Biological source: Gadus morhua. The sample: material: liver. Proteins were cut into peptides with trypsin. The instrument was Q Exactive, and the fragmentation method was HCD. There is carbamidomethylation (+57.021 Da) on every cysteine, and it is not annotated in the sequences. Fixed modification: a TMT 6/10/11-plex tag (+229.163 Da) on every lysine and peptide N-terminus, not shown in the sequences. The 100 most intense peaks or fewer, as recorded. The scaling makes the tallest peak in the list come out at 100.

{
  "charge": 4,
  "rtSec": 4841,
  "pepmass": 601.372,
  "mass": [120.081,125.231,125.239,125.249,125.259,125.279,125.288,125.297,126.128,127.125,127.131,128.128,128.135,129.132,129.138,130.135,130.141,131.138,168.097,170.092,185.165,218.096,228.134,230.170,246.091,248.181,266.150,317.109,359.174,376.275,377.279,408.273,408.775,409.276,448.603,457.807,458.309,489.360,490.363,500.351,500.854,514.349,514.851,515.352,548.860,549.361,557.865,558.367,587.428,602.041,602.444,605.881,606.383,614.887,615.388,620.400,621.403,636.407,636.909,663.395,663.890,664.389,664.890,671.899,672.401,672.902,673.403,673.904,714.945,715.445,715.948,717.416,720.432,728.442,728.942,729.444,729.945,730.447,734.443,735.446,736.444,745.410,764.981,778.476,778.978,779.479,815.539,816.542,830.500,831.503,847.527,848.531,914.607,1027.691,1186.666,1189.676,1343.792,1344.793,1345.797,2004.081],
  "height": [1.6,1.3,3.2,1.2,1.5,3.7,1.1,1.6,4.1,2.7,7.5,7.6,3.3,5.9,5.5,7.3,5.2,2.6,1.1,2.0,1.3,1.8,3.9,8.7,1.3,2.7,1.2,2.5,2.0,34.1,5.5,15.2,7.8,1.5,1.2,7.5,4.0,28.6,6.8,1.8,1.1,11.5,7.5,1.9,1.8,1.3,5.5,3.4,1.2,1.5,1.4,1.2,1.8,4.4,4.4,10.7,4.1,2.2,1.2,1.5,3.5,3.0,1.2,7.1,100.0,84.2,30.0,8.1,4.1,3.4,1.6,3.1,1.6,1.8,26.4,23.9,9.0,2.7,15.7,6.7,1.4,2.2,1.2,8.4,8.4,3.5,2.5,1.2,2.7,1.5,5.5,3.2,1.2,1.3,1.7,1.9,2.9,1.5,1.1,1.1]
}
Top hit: KLDVLSNDLVINMIK, 99%
Elemental formula: C100[13C]12H195N22[15N]3O29S | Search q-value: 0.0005 | Measured neutral mass: 2401.459 Da | Order not shown by the fragments: L2-D3
Fragment assignments:
ion	m/z
reporter ion	126.128
reporter ion	127.125
reporter ion	127.131
reporter ion	128.128
reporter ion	128.135
reporter ion	129.132
reporter ion	129.138
reporter ion	130.135
reporter ion	130.141
reporter ion	131.138
NM-CO internal	218.096
IN internal	228.134
tag ion	230.170
NM internal	246.091
SND internal	317.109
INM internal	359.174
y1	376.275
y1 isotope	377.279
b3 2+	408.273
b3 2+ isotope	408.775
b3 2+ 2nd isotope	409.276
b4 2+	457.807
b4 2+ isotope	458.309
y2	489.360
y2 isotope	490.363
b5 2+	514.349
b5 2+ isotope	514.851
b5 2+ 2nd isotope	515.352
b6-H2O 2+	548.860
b6-H2O 2+ isotope	549.361
b6 2+	557.865
b6 2+ isotope	558.367
b1	587.428
b7-H2O 2+	605.881
b7-H2O 2+ isotope	606.383
b7 2+	614.887
b7 2+ isotope	615.388
y3	620.400
y3 isotope	621.403
b8-H2O 2+	663.395
b8-NH3 2+	663.890
b8-NH3 2+ isotope	664.389
b8-NH3 2+ 2nd isotope	664.890
b8 2+	672.401
b8 2+ isotope	672.902
b8 2+ 2nd isotope	673.403
b8 2+ 3rd isotope	673.904
y4-NH3	717.416
b9-NH3 2+	720.432
b9 2+	728.942
b9 2+ isotope	729.444
b9 2+ 2nd isotope	729.945
b9 2+ 3rd isotope	730.447
y4	734.443
y4 isotope	735.446
y4 2nd isotope	736.444
b10 2+	778.476
b10 2+ isotope	778.978
b10 2+ 2nd isotope	779.479
b3	815.539
b3 isotope	816.542
y5-NH3	830.500
y5-NH3 isotope	831.503
y5	847.527
y5 isotope	848.531
b4	914.607
b5	1027.691
b8	1343.792
b8 isotope	1344.793
b8 2nd isotope	1345.797